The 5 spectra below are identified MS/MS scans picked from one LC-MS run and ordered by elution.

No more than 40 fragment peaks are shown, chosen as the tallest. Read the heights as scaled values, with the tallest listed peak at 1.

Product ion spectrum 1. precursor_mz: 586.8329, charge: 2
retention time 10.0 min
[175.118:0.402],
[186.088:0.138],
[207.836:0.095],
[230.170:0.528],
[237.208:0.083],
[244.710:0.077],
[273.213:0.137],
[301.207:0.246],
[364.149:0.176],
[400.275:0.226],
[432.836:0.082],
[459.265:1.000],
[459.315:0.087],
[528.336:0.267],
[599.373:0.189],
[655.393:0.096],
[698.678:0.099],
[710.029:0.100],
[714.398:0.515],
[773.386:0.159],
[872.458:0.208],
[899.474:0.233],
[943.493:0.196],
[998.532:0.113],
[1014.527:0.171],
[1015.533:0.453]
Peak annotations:
ion	m/z
y1	175.118
y4	459.265
y7	773.386
y8	872.458
b1	301.207
b2	400.275
b3	528.336
b4	599.373
b5	714.398
b7	899.474
b8	998.532
a1	273.213
int(GQ)	186.088
whole tag	230.170
Best hit: (tmt)-AVQADGQVR
Confidence: firm
Monoisotopic mass: 1171.6512 Da | Cleavages seen: 7 of 8

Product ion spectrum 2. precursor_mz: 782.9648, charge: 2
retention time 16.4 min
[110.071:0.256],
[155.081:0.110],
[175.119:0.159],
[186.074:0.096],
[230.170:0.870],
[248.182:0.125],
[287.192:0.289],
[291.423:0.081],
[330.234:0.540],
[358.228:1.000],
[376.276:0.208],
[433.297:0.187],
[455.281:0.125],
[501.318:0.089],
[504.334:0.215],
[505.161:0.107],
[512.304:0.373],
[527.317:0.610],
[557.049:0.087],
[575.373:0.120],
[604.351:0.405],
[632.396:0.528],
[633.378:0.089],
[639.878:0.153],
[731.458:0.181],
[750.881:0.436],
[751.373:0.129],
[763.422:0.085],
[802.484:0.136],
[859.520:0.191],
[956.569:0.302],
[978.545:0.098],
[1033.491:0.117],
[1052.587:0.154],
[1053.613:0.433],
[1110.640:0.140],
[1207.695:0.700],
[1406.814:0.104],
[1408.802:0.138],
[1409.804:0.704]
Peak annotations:
ion	m/z
y1	376.276
y2	433.297
y3	504.334
y4	575.373
y5	632.396
y6	731.458
y7	802.484
y8	859.520
y9	956.569
y10	1053.613
y10^2	527.317
y11	1110.640
y12	1207.695
y12^2	604.351
y13^2	639.878
b1	287.192
b2	358.228
b3	455.281
b4	512.304
b7	763.422
a2	330.234
int(PG)	155.081
whole tag	230.170
Best hit: (tmt)-GAPGPPGAVGAAGK(tmt)
Confidence: firm
Monoisotopic mass: 1563.9139 Da | Cleavages seen: 13 of 13

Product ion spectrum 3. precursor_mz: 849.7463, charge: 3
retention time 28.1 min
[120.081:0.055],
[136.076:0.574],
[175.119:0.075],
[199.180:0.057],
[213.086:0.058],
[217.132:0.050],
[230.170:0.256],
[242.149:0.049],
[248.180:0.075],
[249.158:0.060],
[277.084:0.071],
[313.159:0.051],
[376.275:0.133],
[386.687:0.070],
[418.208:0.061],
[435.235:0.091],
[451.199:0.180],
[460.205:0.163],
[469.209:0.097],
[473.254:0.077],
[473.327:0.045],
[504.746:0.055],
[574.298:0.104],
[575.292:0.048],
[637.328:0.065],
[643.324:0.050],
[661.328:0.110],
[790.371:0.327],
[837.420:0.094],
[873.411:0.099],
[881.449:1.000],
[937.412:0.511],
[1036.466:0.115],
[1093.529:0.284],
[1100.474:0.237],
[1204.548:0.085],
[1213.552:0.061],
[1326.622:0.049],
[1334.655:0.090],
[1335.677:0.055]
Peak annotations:
ion	m/z
y1	175.119
y3	435.235
y5	637.328
y7	881.449
y9	1093.529
y11	1334.655
b3	473.254
b4	574.298
b5	661.328
b6	790.371
b7	937.412
b8	1100.474
b9	1213.552
y3-17	418.208
y10-17	1204.548
b5-18	643.324
b7-64	873.411
int(PD)	213.086
int(IQ)	242.149
int(EM(ox))	277.084
immonium F	120.081
immonium Y	136.076
whole tag	230.170
Best hit: (tmt)-GGETSEM(ox)YIIQPDPFTTPYR
Confidence: firm
Monoisotopic mass: 2546.2202 Da | Cleavages seen: 12 of 19

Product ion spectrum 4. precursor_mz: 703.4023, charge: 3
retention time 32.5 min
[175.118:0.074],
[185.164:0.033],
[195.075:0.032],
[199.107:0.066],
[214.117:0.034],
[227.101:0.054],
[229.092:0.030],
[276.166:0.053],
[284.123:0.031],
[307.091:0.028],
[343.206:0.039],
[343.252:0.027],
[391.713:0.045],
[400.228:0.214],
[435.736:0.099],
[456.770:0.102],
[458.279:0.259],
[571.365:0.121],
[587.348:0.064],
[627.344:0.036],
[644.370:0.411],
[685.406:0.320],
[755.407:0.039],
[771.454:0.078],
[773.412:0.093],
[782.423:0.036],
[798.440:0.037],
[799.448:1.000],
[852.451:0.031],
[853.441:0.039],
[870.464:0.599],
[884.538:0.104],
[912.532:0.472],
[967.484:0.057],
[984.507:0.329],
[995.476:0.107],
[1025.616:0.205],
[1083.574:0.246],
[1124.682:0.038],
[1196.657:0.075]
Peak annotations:
ion	m/z
y1	175.118
y2	276.166
y5	587.348
y6	644.370
y7	773.412
y8	870.464
y8^2	435.736
y9	984.507
y10	1083.574
y11	1196.657
b1	343.252
b2	458.279
b3	571.365
b4	685.406
b5	799.448
b6	912.532
b7	1025.616
b8	1124.682
y6-17	627.344
y7-18	755.407
y8-18	852.451
y8-17	853.441
y9-17	967.484
b5-17	782.423
a5	771.454
a6	884.538
int(PT)	199.107
int(VN)	214.117
int(PE)	227.101
int(NN)	229.092
int(PEG)	284.123
Best hit: (tmt)-LDLNNLLVNPEGPTITR
Confidence: firm
Monoisotopic mass: 2107.1840 Da | Cleavages seen: 14 of 16

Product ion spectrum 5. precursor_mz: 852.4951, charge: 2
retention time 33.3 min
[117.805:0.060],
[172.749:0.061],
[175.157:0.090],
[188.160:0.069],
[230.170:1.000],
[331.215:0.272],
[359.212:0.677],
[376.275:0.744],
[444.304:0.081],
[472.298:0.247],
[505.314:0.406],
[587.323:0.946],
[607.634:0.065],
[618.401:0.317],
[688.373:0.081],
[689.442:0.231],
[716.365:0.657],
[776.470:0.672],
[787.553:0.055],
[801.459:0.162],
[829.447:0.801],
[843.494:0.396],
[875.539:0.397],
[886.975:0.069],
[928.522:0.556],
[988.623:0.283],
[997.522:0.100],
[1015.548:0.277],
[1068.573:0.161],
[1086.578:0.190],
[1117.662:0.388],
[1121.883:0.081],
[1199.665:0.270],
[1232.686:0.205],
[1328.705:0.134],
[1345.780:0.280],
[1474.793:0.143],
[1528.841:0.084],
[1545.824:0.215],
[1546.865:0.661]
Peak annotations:
ion	m/z
y1	376.275
y2	505.314
y3	618.401
y4	689.442
y5	776.470
y6	875.539
y7	988.623
y8	1117.662
y9	1232.686
y10	1345.780
b1	359.212
b2	472.298
b3	587.323
b4	716.365
b5	829.447
b6	928.522
b7	1015.548
b8	1086.578
b9	1199.665
b10	1328.705
b8-18	1068.573
a1	331.215
a2	444.304
a4	688.373
a5	801.459
precursor-18^2	843.494
whole tag	230.170
Best hit: (tmt)-ELDELVSALEK(tmt)
Confidence: firm
Monoisotopic mass: 1702.9759 Da | Cleavages seen: 10 of 10

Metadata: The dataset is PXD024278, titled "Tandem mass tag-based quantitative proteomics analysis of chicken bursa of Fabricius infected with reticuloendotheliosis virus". Taxon: Gallus gallus. Sample conditions: strain: specific-pathogen-free chicken; material: bursa of Fabricius; fraction: 8. The digest was prepared with trypsin. Instrument: Q Exactive Plus; fragmentation: HCD.